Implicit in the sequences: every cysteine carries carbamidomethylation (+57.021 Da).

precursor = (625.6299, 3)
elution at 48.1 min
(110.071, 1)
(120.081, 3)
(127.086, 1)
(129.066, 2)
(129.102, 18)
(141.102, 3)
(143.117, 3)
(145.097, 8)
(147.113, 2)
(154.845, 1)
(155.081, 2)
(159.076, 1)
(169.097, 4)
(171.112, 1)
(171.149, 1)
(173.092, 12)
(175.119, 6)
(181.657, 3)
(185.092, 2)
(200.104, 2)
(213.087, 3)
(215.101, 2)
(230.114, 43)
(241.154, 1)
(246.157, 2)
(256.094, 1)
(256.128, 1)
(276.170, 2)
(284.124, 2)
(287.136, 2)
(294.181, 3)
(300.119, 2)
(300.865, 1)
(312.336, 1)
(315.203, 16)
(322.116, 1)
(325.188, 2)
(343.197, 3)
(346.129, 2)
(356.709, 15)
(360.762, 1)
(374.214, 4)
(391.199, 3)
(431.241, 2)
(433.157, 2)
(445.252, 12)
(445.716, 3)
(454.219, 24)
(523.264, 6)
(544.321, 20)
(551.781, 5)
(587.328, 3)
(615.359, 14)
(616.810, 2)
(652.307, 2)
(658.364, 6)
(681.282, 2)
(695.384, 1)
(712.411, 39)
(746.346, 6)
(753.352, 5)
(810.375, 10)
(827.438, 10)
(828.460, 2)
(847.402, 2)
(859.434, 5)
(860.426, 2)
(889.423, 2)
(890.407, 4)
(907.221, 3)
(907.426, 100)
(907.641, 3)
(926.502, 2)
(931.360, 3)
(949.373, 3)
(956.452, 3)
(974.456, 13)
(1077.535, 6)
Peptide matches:
1. GAASSEESTEVDPAVAQAR [very high]
Formula: C75H123N23O33
Error: +1.3 ppm
Explained intensity: 36%
Cleavages seen: 12 of 18
Protein match: Uncharacterized protein Rv1324 (Rv1324, P9WG61)
Taxon: Mycobacterium tuberculosis
Marked peaks:
  175.119 y1
  246.157 y2
  374.214 y3
  445.252 y4
  544.321 y5
  615.359 y6
  712.411 y7
  356.709 y7(2+)
  827.438 y8
  926.502 y9
  129.066 b2
  200.104 b3
  287.136 b4
  949.373 b10
  695.384 y7-NH3
  931.360 b10-H2O
  230.114 int AAS
  284.124 int DPA
  433.157 int SSEE
Probably mixed in: FKDLGEEHFK, 2+, precursor 625.32. Ions: y1 147.113, b2 276.170, y2 294.181, b3 391.199, y3 431.241, y6 746.346, y7 859.434, b8 956.452, y8 974.456

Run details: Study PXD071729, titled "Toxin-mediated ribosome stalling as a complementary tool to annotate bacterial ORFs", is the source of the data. Taxon: Mycobacterium tuberculosis H37Rv. Proteins were cut into peptides with trypsin. The instrument in this experiment was Orbitrap Eclipse.